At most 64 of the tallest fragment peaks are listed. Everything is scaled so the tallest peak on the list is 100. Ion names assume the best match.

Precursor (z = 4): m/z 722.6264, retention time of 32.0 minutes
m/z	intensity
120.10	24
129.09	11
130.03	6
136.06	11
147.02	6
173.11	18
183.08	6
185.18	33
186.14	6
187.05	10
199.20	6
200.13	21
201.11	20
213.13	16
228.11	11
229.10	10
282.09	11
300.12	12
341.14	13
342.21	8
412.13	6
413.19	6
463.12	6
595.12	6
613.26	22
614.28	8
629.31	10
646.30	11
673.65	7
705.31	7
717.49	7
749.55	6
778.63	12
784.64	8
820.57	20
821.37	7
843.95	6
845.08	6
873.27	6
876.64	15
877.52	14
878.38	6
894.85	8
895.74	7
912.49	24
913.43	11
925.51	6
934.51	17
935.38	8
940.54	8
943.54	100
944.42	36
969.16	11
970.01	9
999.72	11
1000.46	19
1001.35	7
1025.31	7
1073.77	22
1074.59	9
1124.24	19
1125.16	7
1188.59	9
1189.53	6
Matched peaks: y14(2+) (894.85), y15(2+) (943.54), y15(3+) (629.31), y16(2+) (1000.46), y17(2+) (1073.77), y18(2+) (1124.24), y19(2+) (1188.59), b2 (213.13), b3 (300.12), y15-18(2+) (934.51), b3-18 (282.09), b13-18(2+) (705.31), a2 (185.18), Imm-F (120.10), Imm-Y (136.06)
Top hit: LVSIVETFLPTNLDRLDVEEEHYR 0.99
Mods: none
Formula: C129H203N33O42
Share of listed intensity explained: 39%
Neutral mass: 2886.476 Da
Residues whose order the peaks leave open: L1-V2, I4-V5, T11-R24

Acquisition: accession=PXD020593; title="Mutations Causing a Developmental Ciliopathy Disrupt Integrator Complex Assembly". Species in the dataset: Drosophila melanogaster and Homo sapiens. Experimental condition: strain: S2. Proteins were subjected to digestion with trypsin. MS/MS acquired on Orbitrap Fusion. MS2 resolution: low (0.5 m/z tolerance).